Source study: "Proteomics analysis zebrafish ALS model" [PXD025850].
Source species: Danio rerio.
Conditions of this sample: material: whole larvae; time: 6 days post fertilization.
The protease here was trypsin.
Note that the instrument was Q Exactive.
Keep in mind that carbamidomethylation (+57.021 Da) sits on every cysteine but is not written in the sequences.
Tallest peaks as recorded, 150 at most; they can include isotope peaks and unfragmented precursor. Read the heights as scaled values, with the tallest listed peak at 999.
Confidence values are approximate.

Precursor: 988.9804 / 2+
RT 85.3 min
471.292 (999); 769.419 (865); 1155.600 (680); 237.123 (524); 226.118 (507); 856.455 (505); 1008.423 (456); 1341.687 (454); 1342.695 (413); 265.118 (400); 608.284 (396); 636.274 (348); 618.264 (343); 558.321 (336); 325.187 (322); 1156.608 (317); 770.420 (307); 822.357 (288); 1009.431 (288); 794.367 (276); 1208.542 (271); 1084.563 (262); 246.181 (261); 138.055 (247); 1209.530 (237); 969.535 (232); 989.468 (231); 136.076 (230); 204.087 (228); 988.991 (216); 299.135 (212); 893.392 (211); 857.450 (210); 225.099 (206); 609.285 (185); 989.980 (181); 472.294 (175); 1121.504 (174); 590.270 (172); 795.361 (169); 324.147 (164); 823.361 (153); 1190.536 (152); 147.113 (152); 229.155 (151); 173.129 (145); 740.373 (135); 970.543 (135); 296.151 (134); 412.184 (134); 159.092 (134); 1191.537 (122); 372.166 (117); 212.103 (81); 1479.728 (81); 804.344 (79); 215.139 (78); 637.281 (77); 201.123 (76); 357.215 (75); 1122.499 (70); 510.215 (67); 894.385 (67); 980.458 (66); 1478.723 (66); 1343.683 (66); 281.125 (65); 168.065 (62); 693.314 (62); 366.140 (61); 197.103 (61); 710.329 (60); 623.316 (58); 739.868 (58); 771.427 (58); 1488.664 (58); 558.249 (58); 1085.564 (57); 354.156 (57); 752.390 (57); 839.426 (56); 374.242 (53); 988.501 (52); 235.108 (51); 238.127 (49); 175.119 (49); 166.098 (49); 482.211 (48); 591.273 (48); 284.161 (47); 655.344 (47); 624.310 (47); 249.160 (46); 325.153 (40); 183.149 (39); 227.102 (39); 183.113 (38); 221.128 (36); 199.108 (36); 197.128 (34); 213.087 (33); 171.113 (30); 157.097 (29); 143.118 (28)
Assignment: TYFSHWADLSPNSPQVK
ID confidence: very strong
Mods: none
Elemental formula: C91H129N23O27
Precursor error: +1.7 ppm
Explained intensity: 83%
Bonds covered: 14 of 16
Order taken from the database: T1-Y2, P11-N12
Assigned peaks: 136.076 Imm-Y | 147.113 y1 | 159.092 Imm-W | 173.129 internal LS-CO | 183.113 internal LS-H2O | 197.103 internal SH-CO | 201.123 internal LS | 212.103 internal PN | 225.099 internal SH | 226.118 internal PQ | 229.155 y2-NH3 | 235.108 internal FS | 237.123 a2 | 238.127 a2+i | 246.181 y2 | 265.118 b2 | 281.125 internal SPN-H2O | 296.151 internal HW-CO | 299.135 internal SPN | 324.147 internal HW | 325.153 internal HW+i | 325.187 internal PQV | 354.156 internal FSH-H2O | 357.215 y3-NH3 | 372.166 internal FSH | 374.242 y3 | 412.184 b3 | 471.292 y4 | 472.294 y4+i | 482.211 internal SHWA | 558.249 internal FSHW | 558.321 y5 | 608.284 a5 | 609.285 a5+i | 618.264 b5-H2O | 623.316 internal PNSPQV | 636.274 b5 | 637.281 b5+i | 655.344 y6-NH3 | 710.329 b12(2+) | 739.868 y13(2+) | 752.390 y7-NH3 | 769.419 y7 | 770.420 y7+i | 771.427 y7+2i | 794.367 a6 | 804.344 b6-H2O | 822.357 b6 | 823.361 b6+i | 839.426 y8-NH3 | 856.455 y8 | 893.392 b7 | 969.535 y9 | 970.543 y9+i | 980.458 precursor-NH3(2+) | 1008.423 b8 | 1009.431 b8+i | 1084.563 y10 | 1085.564 y10+i | 1121.504 b9 | 1122.499 b9+i | 1155.600 y11 | 1156.608 y11+i | 1190.536 b10-H2O | 1191.537 b10-H2O+i | 1208.542 b10 | 1341.687 y12 | 1342.695 y12+i | 1478.723 y13 | 1479.728 y13+i | 1488.664 b13-H2O